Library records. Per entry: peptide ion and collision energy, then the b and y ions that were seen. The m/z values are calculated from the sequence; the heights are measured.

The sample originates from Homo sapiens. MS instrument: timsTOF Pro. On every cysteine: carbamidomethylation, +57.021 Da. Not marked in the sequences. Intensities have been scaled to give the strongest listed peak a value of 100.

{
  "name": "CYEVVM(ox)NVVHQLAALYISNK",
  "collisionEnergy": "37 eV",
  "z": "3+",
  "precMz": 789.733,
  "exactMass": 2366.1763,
  "msms": [[324.101,92,"b(2)"],[348.188,94,"y(3)"],[453.144,94,"b(3)"],[461.272,60,"y(4)"],[624.281,37,"b(10)++"],[624.335,69,"y(5)"],[798.316,32,"b(6)"],[808.456,44,"y(7)"],[858.959,77,"y(15)++"],[879.493,65,"y(8)"],[958.027,39,"y(17)++"],[1022.548,100,"y(18)++"],[1120.636,87,"y(10)"],[1356.763,18,"y(12)"]]
}

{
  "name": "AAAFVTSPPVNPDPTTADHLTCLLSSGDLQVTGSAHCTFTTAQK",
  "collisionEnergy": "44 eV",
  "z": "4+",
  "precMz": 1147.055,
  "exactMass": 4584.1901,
  "msms": [[214.119,56,"b(3)"],[348.190,32,"y(6)++"],[361.187,60,"b(4)"],[460.255,49,"b(5)"],[561.303,55,"b(6)"],[626.293,23,"y(11)++"],[648.335,100,"b(7)"],[695.372,8,"y(6)"],[745.388,22,"b(8)"],[796.420,20,"y(7)"],[932.947,45,"y(17)++"],[956.451,23,"y(8)"],[1001.997,30,"b(20)++"],[1048.489,16,"y(20)++"],[1093.510,51,"y(9)"],[1105.031,38,"y(21)++"],[1132.536,39,"b(22)++"],[1152.605,46,"b(12)"],[1164.547,22,"y(10)"],[1267.632,16,"b(13)"],[1308.600,34,"y(12)"],[1409.648,60,"y(13)"],[1475.219,29,"b(29)++"],[1508.716,25,"y(14)"]]
}

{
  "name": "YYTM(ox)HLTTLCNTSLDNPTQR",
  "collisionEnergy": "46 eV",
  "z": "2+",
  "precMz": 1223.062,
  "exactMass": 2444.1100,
  "msms": [[501.278,78,"y(4)"],[615.321,100,"y(5)"],[843.432,15,"y(7)"],[926.408,25,"b(7)"],[1305.585,59,"y(11)"]]
}

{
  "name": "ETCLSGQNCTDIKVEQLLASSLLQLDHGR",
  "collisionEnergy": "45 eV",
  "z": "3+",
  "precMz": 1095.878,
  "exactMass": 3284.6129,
  "msms": [[232.140,75,"y(2)"],[369.199,62,"y(3)"],[484.226,47,"y(4)"],[504.212,70,"b(4)"],[519.788,78,"y(9)++"],[563.304,95,"y(10)++"],[591.244,42,"b(5)"],[597.310,53,"y(5)"],[648.266,22,"b(6)"],[655.365,56,"y(12)++"],[711.907,60,"y(13)++"],[725.369,39,"y(6)"],[775.936,81,"y(14)++"],[776.324,52,"b(7)"],[838.453,59,"y(7)"],[840.457,52,"y(15)++"],[889.992,30,"y(16)++"],[890.367,44,"b(8)"],[951.537,32,"y(8)"],[988.956,60,"b(17)++"],[1010.581,61,"y(18)++"],[1038.569,30,"y(9)"],[1050.398,54,"b(9)"],[1118.618,47,"y(20)++"],[1124.533,96,"b(20)++"],[1125.601,20,"y(10)"],[1168.049,21,"b(21)++"],[1196.638,10,"y(11)"],[1198.634,73,"y(21)++"],[1309.722,21,"y(12)"],[1319.684,43,"y(23)++"],[1345.162,74,"b(24)++"],[1348.195,100,"y(24)++"],[1379.557,28,"b(12)"],[1391.711,47,"y(25)++"],[1448.253,26,"y(26)++"],[1679.907,40,"y(15)"]]
}

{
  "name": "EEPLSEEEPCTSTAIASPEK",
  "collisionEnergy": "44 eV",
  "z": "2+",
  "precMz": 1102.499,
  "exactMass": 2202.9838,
  "msms": [[259.092,64,"b(2)"],[356.145,47,"b(3)"],[373.208,88,"y(3)"],[460.240,100,"y(4)"],[469.229,53,"b(4)"],[531.277,49,"y(5)"],[556.261,54,"b(5)"],[685.304,53,"b(6)"],[715.398,51,"y(7)"],[814.346,34,"b(7)"],[816.446,28,"y(8)"],[903.478,84,"y(9)"],[943.389,43,"b(8)"],[1004.526,62,"y(10)"],[1164.557,40,"y(11)"],[1261.609,50,"y(12)"],[1390.652,9,"y(13)"],[1489.600,10,"b(13)"],[1519.694,32,"y(14)"],[1560.637,24,"b(14)"],[1648.737,18,"y(15)"]]
}

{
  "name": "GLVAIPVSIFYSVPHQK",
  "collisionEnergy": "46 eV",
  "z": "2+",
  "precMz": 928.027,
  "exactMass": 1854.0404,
  "msms": [[270.181,56,"b(3)"],[341.218,97,"b(4)"],[412.230,35,"y(3)"],[454.302,66,"b(5)"],[509.283,100,"y(4)"],[551.355,20,"b(6)"],[608.352,20,"y(5)"],[650.424,21,"b(7)"],[695.383,28,"y(6)"],[737.456,10,"b(8)"],[858.447,23,"y(7)"],[997.608,15,"b(10)"],[1005.515,34,"y(8)"],[1118.599,4,"y(9)"],[1205.631,12,"y(10)"],[1304.700,19,"y(11)"],[1401.753,24,"y(12)"]]
}

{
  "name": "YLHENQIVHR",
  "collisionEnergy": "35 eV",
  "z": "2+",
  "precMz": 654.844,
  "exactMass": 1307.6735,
  "msms": [[312.178,21,"y(2)"],[411.246,11,"y(3)"],[414.214,9,"b(3)"],[543.256,41,"b(4)"],[766.432,100,"y(6)"],[898.442,10,"b(7)"],[997.510,10,"b(8)"],[1134.569,10,"b(9)"]]
}